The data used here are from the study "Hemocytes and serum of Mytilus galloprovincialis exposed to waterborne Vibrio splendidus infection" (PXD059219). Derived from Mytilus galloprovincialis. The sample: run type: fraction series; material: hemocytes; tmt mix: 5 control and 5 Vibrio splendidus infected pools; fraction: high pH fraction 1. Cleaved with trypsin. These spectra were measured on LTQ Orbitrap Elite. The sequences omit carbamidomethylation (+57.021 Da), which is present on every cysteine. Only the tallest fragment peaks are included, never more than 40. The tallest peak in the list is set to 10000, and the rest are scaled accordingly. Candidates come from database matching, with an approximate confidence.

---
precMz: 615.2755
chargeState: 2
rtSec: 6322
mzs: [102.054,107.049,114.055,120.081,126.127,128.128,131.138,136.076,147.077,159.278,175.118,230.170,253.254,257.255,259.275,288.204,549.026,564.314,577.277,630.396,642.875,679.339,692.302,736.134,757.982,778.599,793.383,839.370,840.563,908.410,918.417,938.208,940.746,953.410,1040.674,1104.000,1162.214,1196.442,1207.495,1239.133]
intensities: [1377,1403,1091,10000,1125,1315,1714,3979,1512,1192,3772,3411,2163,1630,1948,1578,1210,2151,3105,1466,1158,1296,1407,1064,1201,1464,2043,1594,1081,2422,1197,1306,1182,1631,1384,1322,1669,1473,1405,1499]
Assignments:
Imm-F 120.08
y1 175.12
y7 908.41
y4 564.31
y6 793.38
a2 147.08
Imm-E 102.05
y5 679.34
Sequence: SSFDNDELFR 95%
Modified residues: none
Calculated monoisotopic mass: 1228.5360 Da
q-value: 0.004
Protein: Uncharacterized protein (MGAL_10B083655, A0A8B6BJW0)
Protein positions: 38-47
Taxon: Mytilus galloprovincialis
Observed mass: 1228.536 Da
Order not shown by the fragments: S1-F3, E7-F9